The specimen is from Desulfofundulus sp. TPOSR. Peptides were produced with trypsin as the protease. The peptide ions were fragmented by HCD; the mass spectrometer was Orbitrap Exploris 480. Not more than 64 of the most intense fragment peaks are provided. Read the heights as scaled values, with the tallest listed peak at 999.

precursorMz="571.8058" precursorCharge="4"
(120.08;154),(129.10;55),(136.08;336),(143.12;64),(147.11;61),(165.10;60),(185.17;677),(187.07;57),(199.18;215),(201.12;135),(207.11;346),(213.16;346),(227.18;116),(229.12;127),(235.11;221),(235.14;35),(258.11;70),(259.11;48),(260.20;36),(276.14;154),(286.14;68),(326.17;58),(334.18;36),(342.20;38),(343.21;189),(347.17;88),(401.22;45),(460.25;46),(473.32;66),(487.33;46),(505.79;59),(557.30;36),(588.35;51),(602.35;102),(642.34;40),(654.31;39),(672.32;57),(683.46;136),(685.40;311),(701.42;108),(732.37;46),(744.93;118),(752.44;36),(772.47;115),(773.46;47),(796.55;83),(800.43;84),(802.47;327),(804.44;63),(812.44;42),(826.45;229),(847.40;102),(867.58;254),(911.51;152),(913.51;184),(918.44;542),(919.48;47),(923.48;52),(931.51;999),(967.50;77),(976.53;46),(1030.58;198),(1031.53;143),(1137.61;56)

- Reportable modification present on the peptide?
  Modifications to report: none.

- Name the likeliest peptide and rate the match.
  AYVEGLYGRPPAPIDPDVARK (fairly confident)

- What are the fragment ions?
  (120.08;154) unassigned,(129.10;55) y_1-H2O,(136.08;336) imm(Y),(143.12;64) unassigned,(147.11;61) y_1,(165.10;60) unassigned,(185.17;677) unassigned,(187.07;57) unassigned,(199.18;215) unassigned,(201.12;135) unassigned,(207.11;346) a_2,(213.16;346) unassigned,(227.18;116) unassigned,(229.12;127) unassigned,(235.11;221) b_2,(235.14;35) unassigned,(258.11;70) unassigned,(259.11;48) unassigned,(260.20;36) unassigned,(276.14;154) unassigned,(286.14;68) int. VEG,(326.17;58) int. PID,(334.18;36) b_3,(342.20;38) unassigned,(343.21;189) y_6++,(347.17;88) unassigned,(401.22;45) unassigned,(460.25;46) unassigned,(473.32;66) y_4,(487.33;46) unassigned,(505.79;59) y_9++,(557.30;36) unassigned,(588.35;51) y_5,(602.35;102) unassigned,(642.34;40) unassigned,(654.31;39) unassigned,(672.32;57) unassigned,(683.46;136) unassigned,(685.40;311) y_6,(701.42;108) unassigned,(732.37;46) unassigned,(744.93;118) y_14++,(752.44;36) unassigned,(772.47;115) unassigned,(773.46;47) unassigned,(796.55;83) unassigned,(800.43;84) y_7,(802.47;327) unassigned,(804.44;63) unassigned,(812.44;42) unassigned,(826.45;229) y_15++,(847.40;102) unassigned,(867.58;254) unassigned,(911.51;152) y_17++,(913.51;184) y_8,(918.44;542) unassigned,(919.48;47) unassigned,(923.48;52) unassigned,(931.51;999) unassigned,(967.50;77) y_18-NH3++,(976.53;46) unassigned,(1030.58;198) unassigned,(1031.53;143) unassigned,(1137.61;56) unassigned
Another precursor seems to contribute: ILADENGWVK (2+, m/z 572.81): 227.18 = b_2, 732.37 = y_6, 847.40 = y_7, 918.44 = y_8, 1031.53 = y_9